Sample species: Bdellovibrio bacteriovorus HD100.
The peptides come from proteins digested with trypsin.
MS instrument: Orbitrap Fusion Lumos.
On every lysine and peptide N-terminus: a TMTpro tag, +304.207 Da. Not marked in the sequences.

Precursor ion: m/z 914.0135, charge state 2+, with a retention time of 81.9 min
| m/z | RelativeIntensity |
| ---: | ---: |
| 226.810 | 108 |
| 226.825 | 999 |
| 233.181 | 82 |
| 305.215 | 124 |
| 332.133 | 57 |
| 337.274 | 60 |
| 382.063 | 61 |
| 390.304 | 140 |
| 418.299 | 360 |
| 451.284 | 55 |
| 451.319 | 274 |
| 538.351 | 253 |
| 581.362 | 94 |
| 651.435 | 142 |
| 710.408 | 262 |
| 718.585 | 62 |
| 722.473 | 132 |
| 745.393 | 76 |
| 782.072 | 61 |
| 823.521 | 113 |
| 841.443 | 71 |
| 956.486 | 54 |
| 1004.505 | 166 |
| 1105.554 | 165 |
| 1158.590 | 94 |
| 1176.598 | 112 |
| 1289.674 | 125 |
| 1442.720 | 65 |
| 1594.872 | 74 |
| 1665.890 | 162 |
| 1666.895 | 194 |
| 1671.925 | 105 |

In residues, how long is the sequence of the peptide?
Peptide length = 10 residues.

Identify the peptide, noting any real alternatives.
#1 IYEMYTAISK - secure

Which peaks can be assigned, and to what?
mz,ion
305.215,intact tag
390.304,a1
418.299,b1
451.319,y1
538.351,y2
581.362,b2
651.435,y3
710.408,b3
722.473,y4
823.521,y5
841.443,b4
1004.505,b5
1105.554,b6
1158.590,b7-H2O
1176.598,b7
1289.674,b8

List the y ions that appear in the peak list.
y1, y2, y3, y4 and y5.

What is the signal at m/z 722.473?
It is y4 at m/z 722.473: the last 4 residues (AISK), charge 1+.